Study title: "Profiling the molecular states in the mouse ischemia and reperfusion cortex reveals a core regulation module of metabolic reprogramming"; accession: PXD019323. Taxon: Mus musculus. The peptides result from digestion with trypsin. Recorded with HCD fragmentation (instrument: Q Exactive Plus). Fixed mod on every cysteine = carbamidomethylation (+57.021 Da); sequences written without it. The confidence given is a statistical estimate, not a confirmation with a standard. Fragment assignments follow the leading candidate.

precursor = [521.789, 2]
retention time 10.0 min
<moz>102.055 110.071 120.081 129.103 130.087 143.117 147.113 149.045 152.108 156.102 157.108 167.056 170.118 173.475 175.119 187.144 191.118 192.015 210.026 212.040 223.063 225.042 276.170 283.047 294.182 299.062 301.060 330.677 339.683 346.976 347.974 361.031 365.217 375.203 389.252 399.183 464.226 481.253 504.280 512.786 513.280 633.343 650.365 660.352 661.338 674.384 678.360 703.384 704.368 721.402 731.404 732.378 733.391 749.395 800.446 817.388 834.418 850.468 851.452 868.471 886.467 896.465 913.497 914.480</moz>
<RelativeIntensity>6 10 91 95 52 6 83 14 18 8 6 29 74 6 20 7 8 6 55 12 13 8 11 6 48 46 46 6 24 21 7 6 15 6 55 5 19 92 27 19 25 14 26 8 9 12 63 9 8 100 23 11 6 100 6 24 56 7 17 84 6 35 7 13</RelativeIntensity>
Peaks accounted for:
147.113  y1 +K
294.182  y2 +F
365.217  y3 +A
886.467  y7
464.226  b4
678.360  b5 +K[hydroxyisobutyryl]
339.683  b5++
749.395  b6 +A
375.203  b6++
896.465  b7 +F
129.103  y1-H2O
130.087  y1-NH3
276.170  y2-H2O
660.352  b5-H2O
661.338  b5-NH3
330.677  b5-H2O++
650.365  a5
721.402  a6
868.471  a7
512.786  p-H2O++
513.280  p-NH3++
120.081  Imm-F
Sequences that fit:
#1 RSYGK[hydroxyisobutyryl]AFK: 90%
Calculated mass: 1041.5607 Da
Taxon: Mus musculus
Residues the ladder does not order: S2-G4